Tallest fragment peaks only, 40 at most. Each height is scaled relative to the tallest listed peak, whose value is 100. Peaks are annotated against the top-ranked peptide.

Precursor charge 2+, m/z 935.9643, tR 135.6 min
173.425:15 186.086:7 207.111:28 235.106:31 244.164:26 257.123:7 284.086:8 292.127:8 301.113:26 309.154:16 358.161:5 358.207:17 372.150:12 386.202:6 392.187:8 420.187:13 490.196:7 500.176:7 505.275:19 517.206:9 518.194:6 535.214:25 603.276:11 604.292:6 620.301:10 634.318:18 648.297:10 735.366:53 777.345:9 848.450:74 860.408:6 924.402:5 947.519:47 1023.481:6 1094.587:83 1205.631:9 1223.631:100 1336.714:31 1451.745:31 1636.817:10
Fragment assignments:
244.164	y2
358.207	y3
505.275	y4
634.318	y5
735.366	y6
848.450	y7
947.519	y8
1094.587	y9
1223.631	y10
1336.714	y11
1451.745	y12
1636.817	y14
235.106	b2
292.127	b3
420.187	b4
535.214	b5
648.297	b6
777.345	b7
924.402	b8
1023.481	b9
517.206	b5-H2O
207.111	a2
620.301	a6
186.086	GQ internal
257.123	AGQ internal
301.113	GQD internal
358.161	DIE internal
372.150	AGQD internal
Hits:
* YAGQDIEFVITEFNPK [secure, 99%]
PTMs: none; Formula: C87H127N19O27; Matched intensity: 87%; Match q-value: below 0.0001; Precursor neutral mass: 1869.914 Da; Residues whose order the peaks leave open: Y1-A2, P15-K16

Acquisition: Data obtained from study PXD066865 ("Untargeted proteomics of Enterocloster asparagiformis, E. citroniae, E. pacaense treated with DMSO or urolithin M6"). The sample: material: cell lysate; treatment: vehicle (DMSO); time: 4 h. Cleaved with trypsin. Measurements were performed with Orbitrap Fusion as the instrument.